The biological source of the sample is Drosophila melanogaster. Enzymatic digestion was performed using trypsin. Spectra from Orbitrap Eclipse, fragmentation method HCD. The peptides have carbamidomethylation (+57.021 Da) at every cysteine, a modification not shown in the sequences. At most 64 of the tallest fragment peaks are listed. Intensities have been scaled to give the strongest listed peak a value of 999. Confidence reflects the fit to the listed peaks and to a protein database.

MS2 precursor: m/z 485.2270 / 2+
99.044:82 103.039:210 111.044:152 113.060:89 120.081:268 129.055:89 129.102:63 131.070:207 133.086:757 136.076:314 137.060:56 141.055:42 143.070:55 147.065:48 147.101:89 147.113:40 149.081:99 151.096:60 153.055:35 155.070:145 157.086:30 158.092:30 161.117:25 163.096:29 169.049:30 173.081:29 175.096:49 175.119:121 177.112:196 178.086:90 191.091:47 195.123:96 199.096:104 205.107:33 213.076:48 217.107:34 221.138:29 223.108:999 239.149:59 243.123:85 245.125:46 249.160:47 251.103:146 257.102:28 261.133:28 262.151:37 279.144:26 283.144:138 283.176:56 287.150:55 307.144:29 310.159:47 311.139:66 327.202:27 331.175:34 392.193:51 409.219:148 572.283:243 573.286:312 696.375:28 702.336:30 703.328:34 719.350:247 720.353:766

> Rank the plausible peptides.
SYFYFSR (highly likely, 95%)

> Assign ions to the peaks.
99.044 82 unassigned
103.039 210 unassigned
111.044 152 unassigned
113.060 89 unassigned
120.081 268 imm. F
129.055 89 unassigned
129.102 63 unassigned
131.070 207 unassigned
133.086 757 unassigned
136.076 314 imm. Y
137.060 56 unassigned
141.055 42 unassigned
143.070 55 unassigned
147.065 48 unassigned
147.101 89 unassigned
147.113 40 unassigned
149.081 99 unassigned
151.096 60 unassigned
153.055 35 unassigned
155.070 145 unassigned
157.086 30 unassigned
158.092 30 y1-NH3
161.117 25 unassigned
163.096 29 unassigned
169.049 30 unassigned
173.081 29 unassigned
175.096 49 unassigned
175.119 121 y1
177.112 196 unassigned
178.086 90 unassigned
191.091 47 unassigned
195.123 96 unassigned
199.096 104 unassigned
205.107 33 unassigned
213.076 48 unassigned
217.107 34 unassigned
221.138 29 unassigned
223.108 999 a2
239.149 59 unassigned
243.123 85 unassigned
245.125 46 y2-NH3
249.160 47 unassigned
251.103 146 b2
257.102 28 unassigned
261.133 28 unassigned
262.151 37 y2
279.144 26 unassigned
283.144 138 unassigned
283.176 56 unassigned
287.150 55 unassigned
307.144 29 unassigned
310.159 47 unassigned
311.139 66 unassigned
327.202 27 unassigned
331.175 34 unassigned
392.193 51 y3-NH3
409.219 148 y3
572.283 243 y4
573.286 312 unassigned
696.375 28 unassigned
702.336 30 unassigned
703.328 34 unassigned
719.350 247 y5
720.353 766 unassigned